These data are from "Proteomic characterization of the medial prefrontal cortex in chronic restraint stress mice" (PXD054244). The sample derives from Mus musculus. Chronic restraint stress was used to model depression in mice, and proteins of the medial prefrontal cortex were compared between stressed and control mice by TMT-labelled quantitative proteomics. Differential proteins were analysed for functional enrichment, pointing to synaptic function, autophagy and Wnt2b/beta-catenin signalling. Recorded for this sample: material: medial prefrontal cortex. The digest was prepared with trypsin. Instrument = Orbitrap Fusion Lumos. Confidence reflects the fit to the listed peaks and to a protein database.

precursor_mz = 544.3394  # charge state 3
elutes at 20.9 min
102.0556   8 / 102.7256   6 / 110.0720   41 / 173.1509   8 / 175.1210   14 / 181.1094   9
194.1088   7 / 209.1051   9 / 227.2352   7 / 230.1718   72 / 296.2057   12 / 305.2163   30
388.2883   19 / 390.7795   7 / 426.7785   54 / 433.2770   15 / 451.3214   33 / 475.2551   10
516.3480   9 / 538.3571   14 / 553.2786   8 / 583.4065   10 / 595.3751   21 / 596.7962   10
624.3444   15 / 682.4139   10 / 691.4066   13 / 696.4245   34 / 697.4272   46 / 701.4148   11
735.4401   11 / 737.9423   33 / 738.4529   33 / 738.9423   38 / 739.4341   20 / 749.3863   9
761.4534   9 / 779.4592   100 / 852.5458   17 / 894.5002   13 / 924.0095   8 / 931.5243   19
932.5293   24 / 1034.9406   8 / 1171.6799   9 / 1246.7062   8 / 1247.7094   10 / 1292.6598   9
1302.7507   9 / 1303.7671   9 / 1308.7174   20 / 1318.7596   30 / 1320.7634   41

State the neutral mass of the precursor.
1629.996 Da, found by subtracting 1.00728 from the m/z and multiplying the difference by 3.

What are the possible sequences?
[+304.2071]-K[+304.2071]DPSGSK[+304.2071]
Assignment confidence: 99%

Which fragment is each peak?
305.22	cleaved tag
426.78	b2^2
451.32	y1
538.36	y2
595.38	y3
682.41	y4
761.45	y5-H2O
779.46	y5
852.55	b2
894.50	y6

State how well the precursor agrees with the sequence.
Using the theoretical m/z of 544.3363, one obtains an error of +5.6 ppm.